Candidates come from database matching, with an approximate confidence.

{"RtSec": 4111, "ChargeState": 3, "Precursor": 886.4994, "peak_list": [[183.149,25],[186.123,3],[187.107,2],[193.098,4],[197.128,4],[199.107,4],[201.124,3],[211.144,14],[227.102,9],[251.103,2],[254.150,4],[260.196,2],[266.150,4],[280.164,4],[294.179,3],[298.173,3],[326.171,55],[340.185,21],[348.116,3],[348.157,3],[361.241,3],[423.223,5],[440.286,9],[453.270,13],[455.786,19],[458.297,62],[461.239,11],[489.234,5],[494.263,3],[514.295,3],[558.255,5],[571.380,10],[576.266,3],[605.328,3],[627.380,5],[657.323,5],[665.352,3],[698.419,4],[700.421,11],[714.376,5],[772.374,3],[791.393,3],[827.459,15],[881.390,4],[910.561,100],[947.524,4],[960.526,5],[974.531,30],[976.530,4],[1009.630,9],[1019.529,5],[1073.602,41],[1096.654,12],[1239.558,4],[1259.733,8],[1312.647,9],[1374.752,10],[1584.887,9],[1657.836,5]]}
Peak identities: 183.15: int PL-CO; 187.11: int SV; 197.13: int VP; 199.11: int PT; 201.12: b2; 211.14: int PL; 251.10: int YS; 260.20: y2; 326.17: int PLD; 340.19: int PIE; 348.16: int AEF; 361.24: y3; 440.29: y4-H2O; 453.27: int PIEI; 455.79: y8++; 458.30: y4; 461.24: int LAEF; 489.23: int PLDY; 514.30: b4; 571.38: y5; 576.27: int PLDYS; 627.38: b5; 698.42: b6; 700.42: y6; 827.46: b7; 910.56: y8; 974.53: b8; 1009.63: y9; 1073.60: b9; 1096.65: y10; 1259.73: y11; 1374.75: y12; 1584.89: y14
Plausible peptides:
* ISK(cam)QLAEFVPLDYSVPIEIPTIK [0.50]
* (cam)-ISKQLAEFVPLDYSVPIEIPTIK [0.20]

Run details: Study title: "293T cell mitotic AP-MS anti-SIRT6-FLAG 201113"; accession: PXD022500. Sample origin: Homo sapiens. Recorded for this sample: strain: HEK293T; material: cells; treatment: paclitaxel (mitotic arrest); time: mitosis; medium: DMEM with 10% fetal bovine serum; extract: anti-FLAG immunoprecipitation, in-gel digest. Enzymatic digestion was performed using trypsin. Instrument: Q Exactive HF, HCD.